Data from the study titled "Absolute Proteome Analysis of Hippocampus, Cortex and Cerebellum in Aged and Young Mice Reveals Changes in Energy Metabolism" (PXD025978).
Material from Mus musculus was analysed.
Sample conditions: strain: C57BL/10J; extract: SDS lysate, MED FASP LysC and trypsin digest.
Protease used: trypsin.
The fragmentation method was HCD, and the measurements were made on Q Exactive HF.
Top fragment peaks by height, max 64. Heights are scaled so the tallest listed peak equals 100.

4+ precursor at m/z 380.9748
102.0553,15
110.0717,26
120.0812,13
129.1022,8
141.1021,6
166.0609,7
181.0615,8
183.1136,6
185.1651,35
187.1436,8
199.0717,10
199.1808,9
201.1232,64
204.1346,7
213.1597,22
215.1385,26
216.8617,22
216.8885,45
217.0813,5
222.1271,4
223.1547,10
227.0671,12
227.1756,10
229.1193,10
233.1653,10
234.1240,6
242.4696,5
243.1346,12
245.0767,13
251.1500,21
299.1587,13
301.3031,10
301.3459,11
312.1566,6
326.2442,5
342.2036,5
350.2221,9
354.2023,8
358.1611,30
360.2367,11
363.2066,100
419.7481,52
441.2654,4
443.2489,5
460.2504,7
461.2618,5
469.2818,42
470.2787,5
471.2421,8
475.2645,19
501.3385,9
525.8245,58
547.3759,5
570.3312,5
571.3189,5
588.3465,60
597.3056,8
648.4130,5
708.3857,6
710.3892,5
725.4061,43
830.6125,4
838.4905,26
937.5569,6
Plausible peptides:
- IEDILVLHLDRGK | 99%
Modifications: none | Matched intensity: 76% | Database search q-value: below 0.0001 | Taxon: Mus musculus | Precursor neutral mass: 1519.870 Da | Order taken from the database: I1-E2, G12-K13
Peak annotations:
204.1346 y2
360.2367 y3
475.2645 y4
588.3465 y5
725.4061 y6
363.2066 y6^2
838.4905 y7
419.7481 y7^2
937.5569 y8
469.2818 y8^2
525.8245 y9^2
243.1346 b2
358.1611 b3
471.2421 b4
129.1022 y1-18
570.3312 y5-18
571.3189 y5-17
708.3857 y6-17
354.2023 y6-18^2
215.1385 a2
443.2489 a4
185.1651 int LV-28
199.1808 int IL-28
201.1232 int DI-28
213.1597 int LV
217.0813 int ED-28
223.1547 int LH-28
227.0671 int ED-18
227.1756 int IL
229.1193 int DI
245.0767 int ED
251.1500 int LH
326.2442 int ILV
342.2036 int DIL
102.0553 imm(E)
110.0717 imm(H)